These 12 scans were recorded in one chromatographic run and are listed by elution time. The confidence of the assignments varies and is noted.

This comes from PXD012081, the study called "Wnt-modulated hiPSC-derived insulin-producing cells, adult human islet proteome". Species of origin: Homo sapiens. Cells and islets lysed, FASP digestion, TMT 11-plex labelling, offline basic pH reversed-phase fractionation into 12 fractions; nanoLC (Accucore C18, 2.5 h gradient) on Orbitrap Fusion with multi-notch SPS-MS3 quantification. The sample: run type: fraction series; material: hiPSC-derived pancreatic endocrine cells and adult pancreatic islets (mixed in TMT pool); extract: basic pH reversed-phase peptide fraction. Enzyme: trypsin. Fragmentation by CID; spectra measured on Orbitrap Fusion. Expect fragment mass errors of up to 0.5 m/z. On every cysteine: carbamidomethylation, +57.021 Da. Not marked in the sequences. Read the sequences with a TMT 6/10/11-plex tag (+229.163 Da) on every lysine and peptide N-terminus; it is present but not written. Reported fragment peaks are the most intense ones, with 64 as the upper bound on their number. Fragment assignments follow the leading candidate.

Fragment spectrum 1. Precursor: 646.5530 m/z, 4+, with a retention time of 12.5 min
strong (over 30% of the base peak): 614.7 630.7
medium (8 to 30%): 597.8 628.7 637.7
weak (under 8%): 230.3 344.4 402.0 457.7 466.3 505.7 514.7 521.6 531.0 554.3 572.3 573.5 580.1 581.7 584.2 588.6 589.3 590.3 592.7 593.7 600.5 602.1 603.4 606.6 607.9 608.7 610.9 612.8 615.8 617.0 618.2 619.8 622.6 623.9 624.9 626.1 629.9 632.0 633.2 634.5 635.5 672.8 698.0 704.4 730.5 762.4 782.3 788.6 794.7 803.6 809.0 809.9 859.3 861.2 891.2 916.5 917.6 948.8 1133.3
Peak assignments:
| m/z | ion |
|---|---|
| 344.4 | y5 2+ |
| 531.0 | y8 2+ |
| 588.6 | y9 2+ |
| 803.6 | y13 2+ |
| 762.4 | b9 2+ |
Putative peptide: M(+15.99)DKEEGDEDEEDEVQRR (confidence 90%)
PTMs: oxidation on M1 | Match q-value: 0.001 | Protein match: N-acetyl-beta-glucosaminyl-glycoprotein 4-beta-N-acetylgalactosaminyltransferase 1 (B4GALNT4, Q76KP1) | Position in protein: 408-424 | Precursor neutral mass: 2582.183 Da | Order taken from the database: M1-E4, E5-E8, E10-D12, E13-R17

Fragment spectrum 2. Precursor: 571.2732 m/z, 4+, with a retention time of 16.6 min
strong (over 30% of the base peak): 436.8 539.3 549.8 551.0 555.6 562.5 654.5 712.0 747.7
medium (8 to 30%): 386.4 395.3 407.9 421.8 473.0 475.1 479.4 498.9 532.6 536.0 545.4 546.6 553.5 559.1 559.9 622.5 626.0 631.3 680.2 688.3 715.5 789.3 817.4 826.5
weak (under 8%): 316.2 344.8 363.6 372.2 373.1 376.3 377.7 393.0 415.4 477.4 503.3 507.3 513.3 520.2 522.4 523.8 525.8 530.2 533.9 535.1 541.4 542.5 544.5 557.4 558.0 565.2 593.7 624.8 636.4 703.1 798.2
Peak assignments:
| m/z | ion |
|---|---|
| 376.3 | y1 |
| 513.3 | y2 |
| 626.0 | y8 2+ |
| 654.5 | y9 2+ |
| 436.8 | y9 3+ |
| 712.0 | y10 2+ |
| 747.7 | y11 2+ |
| 498.9 | y11 3+ |
| 532.6 | y12 3+ |
| 826.5 | y13 2+ |
| 503.3 | b2 |
| 631.3 | b3 |
| 688.3 | b4 |
| 545.4 | b9 2+ |
| 475.1 | y10 3+ or a2 |
Putative peptide: SWQGTADGGM(+15.99)M(+15.99)DRDHK (confidence 99%)
PTMs: oxidation on M10 and oxidation on M11 | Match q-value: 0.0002 | Protein match: Scaffold attachment factor B1 (SAFB, Q15424) | Position in protein: 832-847 | Precursor neutral mass: 2281.064 Da | Order taken from the database: S1-W2, M10-D14

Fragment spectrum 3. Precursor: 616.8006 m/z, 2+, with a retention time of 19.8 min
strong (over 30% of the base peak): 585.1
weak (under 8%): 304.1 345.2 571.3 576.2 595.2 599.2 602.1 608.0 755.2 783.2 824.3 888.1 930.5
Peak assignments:
| m/z | ion |
|---|---|
| 345.2 | b1 |
| 930.5 | b5 |
Putative peptide: DQYFM(+15.99)QR (confidence 90%)
PTMs: oxidation on M5 | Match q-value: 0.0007 | Protein match: STE20-like serine/threonine-protein kinase (SLK, Q9H2G2) | Position in protein: 1029-1035 | Precursor neutral mass: 1231.587 Da | Order taken from the database: Q2-M5, Q6-R7

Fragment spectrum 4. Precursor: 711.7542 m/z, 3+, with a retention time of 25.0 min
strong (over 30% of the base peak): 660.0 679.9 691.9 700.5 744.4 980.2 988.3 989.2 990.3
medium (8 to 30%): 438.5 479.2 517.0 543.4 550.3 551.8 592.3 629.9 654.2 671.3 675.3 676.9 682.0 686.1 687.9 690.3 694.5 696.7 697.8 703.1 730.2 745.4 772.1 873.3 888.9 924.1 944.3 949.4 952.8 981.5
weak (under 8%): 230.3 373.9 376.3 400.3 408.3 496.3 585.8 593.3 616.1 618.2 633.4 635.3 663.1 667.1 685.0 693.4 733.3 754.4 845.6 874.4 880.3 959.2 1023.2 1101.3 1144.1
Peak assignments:
| m/z | ion |
|---|---|
| 373.9 | y4 2+ |
| 438.5 | y5 2+ |
| 551.8 | y7 2+ |
| 730.2 | y8 2+ |
| 888.9 | y11 2+ |
| 675.3 | b4 |
| 517.0 | b5 2+ |
| 629.9 | b7 2+ |
| 694.5 | b8 2+ |
| 980.2 | b11 2+ |
Putative peptide: QSTEKPEETLKR (confidence 90%)
PTMs: only the fixed ones | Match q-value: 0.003 | Protein match: A-kinase anchor protein 12 (AKAP12, Q02952) | Position in protein: 234-245 | Precursor neutral mass: 2132.241 Da | Order taken from the database: S2-E4, P6-E7, T9-K11

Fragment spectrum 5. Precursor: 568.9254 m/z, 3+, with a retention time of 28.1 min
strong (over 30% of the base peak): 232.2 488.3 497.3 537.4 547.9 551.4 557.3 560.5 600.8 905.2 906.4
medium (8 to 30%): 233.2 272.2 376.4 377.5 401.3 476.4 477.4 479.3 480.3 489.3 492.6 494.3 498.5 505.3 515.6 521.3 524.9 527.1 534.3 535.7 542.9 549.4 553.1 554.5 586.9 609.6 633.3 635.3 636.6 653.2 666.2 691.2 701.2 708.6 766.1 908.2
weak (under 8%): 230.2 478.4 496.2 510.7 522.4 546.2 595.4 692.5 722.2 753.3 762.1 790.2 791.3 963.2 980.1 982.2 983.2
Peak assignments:
| m/z | ion |
|---|---|
| 272.2 | y2 |
| 401.3 | y3 |
| 488.3 | y4 |
| 635.3 | y5 |
| 722.2 | y6 |
| 480.3 | b2 |
| 595.4 | b3 |
| 666.2 | b4 |
| 753.3 | b5 |
| 492.6 | b7 2+ |
| 535.7 | b8 2+ |
| 609.6 | b9 2+ |
| 653.2 | b10 2+ |
| 766.1 | b12 2+ |
| 489.3 | y4 13C |
Putative peptide: YSDASDDSFSEPR (confidence 90%)
PTMs: only the fixed ones | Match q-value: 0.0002 | Protein match: CTP synthase 2 (CTPS2, Q9NRF8) | Position in protein: 567-579 | Precursor neutral mass: 1703.754 Da | Order taken from the database: Y1-S2

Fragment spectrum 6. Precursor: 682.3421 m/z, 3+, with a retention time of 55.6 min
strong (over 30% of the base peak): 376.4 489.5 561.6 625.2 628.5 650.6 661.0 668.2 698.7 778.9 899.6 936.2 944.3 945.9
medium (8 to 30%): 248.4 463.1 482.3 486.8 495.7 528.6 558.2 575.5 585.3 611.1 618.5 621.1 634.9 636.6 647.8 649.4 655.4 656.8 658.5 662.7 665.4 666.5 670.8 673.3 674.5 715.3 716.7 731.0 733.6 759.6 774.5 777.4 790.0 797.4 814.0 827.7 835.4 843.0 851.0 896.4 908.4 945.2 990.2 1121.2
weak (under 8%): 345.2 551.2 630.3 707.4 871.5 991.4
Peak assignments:
| m/z | ion |
|---|---|
| 376.4 | y1 |
| 489.5 | y2 |
| 649.4 | y3 |
| 777.4 | y4 |
| 463.1 | y5 2+ |
| 528.6 | y6 2+ |
| 636.6 | y8 2+ |
| 774.5 | b5 |
| 495.7 | b7 2+ |
| 561.6 | b8 2+ |
| 634.9 | b9 2+ |
| 698.7 | b10 2+ |
| 778.9 | b11 2+ |
| 835.4 | b12 2+ |
| 759.6 | y4-H2O |
| 486.8 | b7-H2O 2+ |
Putative peptide: TVNTESEMM(+15.99)QCLK (confidence 75%); alternatively TVNTESEM(+15.99)MQCLK (confidence 15%)
The site of the modification is ambiguous.
Protein match: Kinesin-like protein KIF21A (KIF21A, Q7Z4S6) | Position in protein: 194-206 | Precursor neutral mass: 2044.004 Da

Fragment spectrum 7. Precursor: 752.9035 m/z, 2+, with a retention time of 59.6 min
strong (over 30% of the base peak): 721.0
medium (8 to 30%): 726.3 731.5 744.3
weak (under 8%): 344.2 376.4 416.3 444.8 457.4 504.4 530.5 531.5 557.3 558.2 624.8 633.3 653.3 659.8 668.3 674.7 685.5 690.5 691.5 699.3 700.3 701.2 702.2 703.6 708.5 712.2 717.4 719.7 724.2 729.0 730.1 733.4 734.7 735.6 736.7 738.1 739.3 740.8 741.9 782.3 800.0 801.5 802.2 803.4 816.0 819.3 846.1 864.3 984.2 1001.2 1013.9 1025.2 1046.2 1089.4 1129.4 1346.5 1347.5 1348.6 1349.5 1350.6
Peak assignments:
| m/z | ion |
|---|---|
| 416.3 | y4 |
| 717.4 | b4 |
| 1089.4 | b7 |
Putative peptide: NIM(+15.99)LEQDIAGR (confidence 90%)
PTMs: oxidation on M3 | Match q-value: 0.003 | Protein match: Dystonin (DST, Q03001) | Position in protein: 4200-4210 | Precursor neutral mass: 1503.792 Da | Order taken from the database: N1-L4, E5-D7, I8-R11

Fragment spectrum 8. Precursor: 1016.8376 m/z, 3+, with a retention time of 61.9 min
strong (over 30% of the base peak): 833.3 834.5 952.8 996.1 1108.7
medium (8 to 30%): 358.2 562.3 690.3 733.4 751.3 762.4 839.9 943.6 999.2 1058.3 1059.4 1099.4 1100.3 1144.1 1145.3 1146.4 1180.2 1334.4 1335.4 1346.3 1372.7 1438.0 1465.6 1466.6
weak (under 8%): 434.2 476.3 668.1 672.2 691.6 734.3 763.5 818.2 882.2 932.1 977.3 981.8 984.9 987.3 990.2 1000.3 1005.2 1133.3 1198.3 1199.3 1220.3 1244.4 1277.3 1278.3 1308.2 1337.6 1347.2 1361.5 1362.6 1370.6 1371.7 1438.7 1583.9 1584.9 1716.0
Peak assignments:
| m/z | ion |
|---|---|
| 434.2 | y3 |
| 562.3 | y4 |
| 690.3 | y5 |
| 818.2 | y6 |
| 932.1 | y7 |
| 1133.3 | y9 |
| 1220.3 | y10 |
| 1277.3 | y11 |
| 1334.4 | y12 |
| 1465.6 | y13 |
| 733.4 | y13 2+ |
| 839.9 | y16 2+ |
| 952.8 | y18 2+ |
| 996.1 | y19 2+ |
| 1108.7 | y21 2+ |
| 1144.1 | y22 2+ |
| 1346.3 | y26 2+ |
| 358.2 | b1 |
| 762.4 | b5 |
| 833.3 | b6 |
| 1058.3 | b8 |
| 1145.3 | b9 |
| 1370.6 | b11 |
| 1583.9 | b14 |
| 1180.2 | b22 2+ |
| 1308.2 | b24 2+ |
| 1438.0 | b26 2+ |
| 672.2 | y5-H2O |
| 1099.4 | y21-H2O 2+ |
| 943.6 | y18-H2O 2+ or y18-NH3 2+ |
| 763.5 | b5 13C |
| 834.5 | b6 13C |
| 1059.4 | b8 13C |
| 1146.4 | b9 13C |
| 1278.3 | y11 13C |
| 1335.4 | y12 13C |
| 1371.7 | b11 13C |
| 1466.6 | y13 13C |
| 1584.9 | b14 13C |
Putative peptide: QPPPLAPQSPQGGVMGGSNSNQQQQMR (confidence 99%)
PTMs: only the fixed ones | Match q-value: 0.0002 | Protein match: Transcriptional coactivator YAP1 (YAP1, P46937) | Position in protein: 281-307 | Precursor neutral mass: 3047.491 Da | Order taken from the database: P2-L5, P7-Q8, P10-Q11, G12-V14, N19-S20, Q25-M26

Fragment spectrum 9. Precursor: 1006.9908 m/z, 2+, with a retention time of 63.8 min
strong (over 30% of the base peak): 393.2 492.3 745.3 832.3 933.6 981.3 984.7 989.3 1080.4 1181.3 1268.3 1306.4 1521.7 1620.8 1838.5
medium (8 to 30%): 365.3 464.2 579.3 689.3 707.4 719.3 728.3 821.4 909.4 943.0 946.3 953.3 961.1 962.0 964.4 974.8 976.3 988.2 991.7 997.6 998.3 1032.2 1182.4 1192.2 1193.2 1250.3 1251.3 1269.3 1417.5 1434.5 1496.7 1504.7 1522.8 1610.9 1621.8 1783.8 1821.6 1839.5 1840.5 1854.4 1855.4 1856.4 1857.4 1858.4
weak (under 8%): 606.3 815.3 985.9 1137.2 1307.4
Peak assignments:
| m/z | ion |
|---|---|
| 745.3 | y6 |
| 832.3 | y7 |
| 933.6 | y8 |
| 1032.2 | y9 |
| 1192.2 | y10 |
| 1306.4 | y11 |
| 1434.5 | y12 |
| 1521.7 | y13 |
| 1620.8 | y14 |
| 393.2 | b1 |
| 492.3 | b2 |
| 579.3 | b3 |
| 707.4 | b4 |
| 821.4 | b5 |
| 981.3 | b6 |
| 1080.4 | b7 |
| 1181.3 | b8 |
| 1268.3 | b9 |
| 1496.7 | b11 |
| 728.3 | y6-NH3 |
| 815.3 | y7-NH3 |
| 1417.5 | y12-NH3 |
| 689.3 | b4-H2O |
| 964.4 | b6-NH3 |
| 365.3 | a1 |
| 464.2 | a2 |
| 953.3 | a6 |
| 1182.4 | b8 13C |
| 1193.2 | y10 13C |
| 1269.3 | b9 13C |
| 1307.4 | y11 13C |
| 1522.8 | y13 13C |
| 1621.8 | y14 13C |
Putative peptide: YVSQNCVTSPMNIDR (confidence 99%)
PTMs: only the fixed ones | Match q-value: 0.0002 | Protein match: Histone-lysine N-methyltransferase EHMT1 (EHMT1, Q9H9B1) | Position in protein: 1040-1054 | Precursor neutral mass: 2011.967 Da | Order taken from the database: P10-M11, N12-R15

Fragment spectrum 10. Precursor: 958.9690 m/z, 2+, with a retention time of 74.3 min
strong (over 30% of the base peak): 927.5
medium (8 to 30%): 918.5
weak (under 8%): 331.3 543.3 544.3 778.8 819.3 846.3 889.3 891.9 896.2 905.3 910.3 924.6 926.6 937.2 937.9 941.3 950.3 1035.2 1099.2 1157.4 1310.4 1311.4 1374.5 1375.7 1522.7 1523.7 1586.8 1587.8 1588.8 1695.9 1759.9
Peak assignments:
| m/z | ion |
|---|---|
| 331.3 | b1 |
| 543.3 | b3 |
| 544.3 | b3 13C |
Putative peptide: TPDFESTGLYSAM(+15.99)PR (confidence 90%)
PTMs: oxidation on M13 | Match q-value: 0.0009 | Protein match: Glycine amidinotransferase, mitochondrial (GATM, P50440) | Position in protein: 155-169 | Precursor neutral mass: 1915.923 Da | Order taken from the database: P2-D3, F4-R15

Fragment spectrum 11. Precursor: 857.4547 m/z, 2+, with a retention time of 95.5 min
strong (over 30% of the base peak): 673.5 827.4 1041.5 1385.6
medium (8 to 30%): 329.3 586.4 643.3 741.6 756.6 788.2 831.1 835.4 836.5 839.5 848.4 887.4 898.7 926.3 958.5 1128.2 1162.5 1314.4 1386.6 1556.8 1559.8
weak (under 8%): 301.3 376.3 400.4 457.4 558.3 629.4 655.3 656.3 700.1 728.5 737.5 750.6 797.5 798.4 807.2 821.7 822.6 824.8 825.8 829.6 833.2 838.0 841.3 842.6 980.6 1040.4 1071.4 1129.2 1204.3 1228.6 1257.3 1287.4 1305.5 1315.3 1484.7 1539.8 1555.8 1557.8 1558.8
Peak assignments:
| m/z | ion |
|---|---|
| 673.5 | y5 |
| 788.2 | y6 |
| 887.4 | y7 |
| 958.5 | y8 |
| 1071.4 | y9 |
| 629.4 | y11 2+ |
| 1314.4 | y12 |
| 1385.6 | y13 |
| 329.3 | b1 |
| 400.4 | b2 |
| 457.4 | b3 |
| 586.4 | b4 |
| 643.3 | b5 |
| 756.6 | b6 |
| 827.4 | b7 |
| 926.3 | b8 |
| 1041.5 | b9 |
| 1305.5 | b11 |
| 1539.8 | b13 |
| 655.3 | y5-H2O |
| 656.3 | y5-NH3 |
| 301.3 | a1 |
| 558.3 | a4 |
| 728.5 | a6 |
| 848.4 | precursor-H2O 2+ |
| 1315.3 | y12 13C |
| 1386.6 | y13 13C |
Putative peptide: VAGEGLAVDYTFSR (confidence 99%)
PTMs: only the fixed ones | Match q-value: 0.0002 | Protein match: AP-3 complex subunit beta-2 (AP3B2, Q13367) | Position in protein: 866-879 | Precursor neutral mass: 1712.895 Da | Order taken from the database: Y10-T11, F12-S13

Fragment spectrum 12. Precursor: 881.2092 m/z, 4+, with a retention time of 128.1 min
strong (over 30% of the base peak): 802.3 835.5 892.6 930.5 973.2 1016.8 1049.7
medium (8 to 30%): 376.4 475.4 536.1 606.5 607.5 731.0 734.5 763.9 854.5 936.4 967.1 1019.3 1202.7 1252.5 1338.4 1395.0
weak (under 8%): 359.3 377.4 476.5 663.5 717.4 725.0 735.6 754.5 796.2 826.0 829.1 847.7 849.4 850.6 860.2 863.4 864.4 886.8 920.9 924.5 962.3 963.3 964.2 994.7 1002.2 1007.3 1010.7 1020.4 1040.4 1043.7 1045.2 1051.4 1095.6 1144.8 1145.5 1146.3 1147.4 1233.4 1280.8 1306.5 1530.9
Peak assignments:
| m/z | ion |
|---|---|
| 376.4 | y1 |
| 475.4 | y2 |
| 606.5 | y3 |
| 734.5 | y4 |
| 847.7 | y5 |
| 536.1 | b6 2+ |
| 994.7 | b14 2+ |
| 1095.6 | b16 2+ |
| 731.0 | b16 3+ |
| 763.9 | b17 3+ |
| 1202.7 | b18 2+ |
| 802.3 | b18 3+ |
| 1252.5 | b19 2+ |
| 835.5 | b19 3+ |
| 1280.8 | b20 2+ |
| 1338.4 | b21 2+ |
| 892.6 | b21 3+ |
| 1395.0 | b22 2+ |
| 930.5 | b22 3+ |
| 973.2 | b23 3+ |
| 1016.8 | b24 3+ |
| 1049.7 | b25 3+ |
| 359.3 | y1-NH3 |
| 717.4 | y4-NH3 |
| 854.5 | b20 3+ or b12-H2O 2+ |
| 377.4 | y1 13C |
| 476.5 | y2 13C |
| 607.5 | y3 13C |
| 735.6 | y4 13C |
Putative peptide: GTLKPDSTHSNEFDSDVDVGDLQMVK (confidence 99%)
PTMs: only the fixed ones | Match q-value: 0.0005 | Protein match: Pancreatic triacylglycerol lipase (PNLIP, P16233) | Position in protein: 391-416 | Precursor neutral mass: 3520.808 Da | Order taken from the database: G1-D6, S7-D14, S15-D16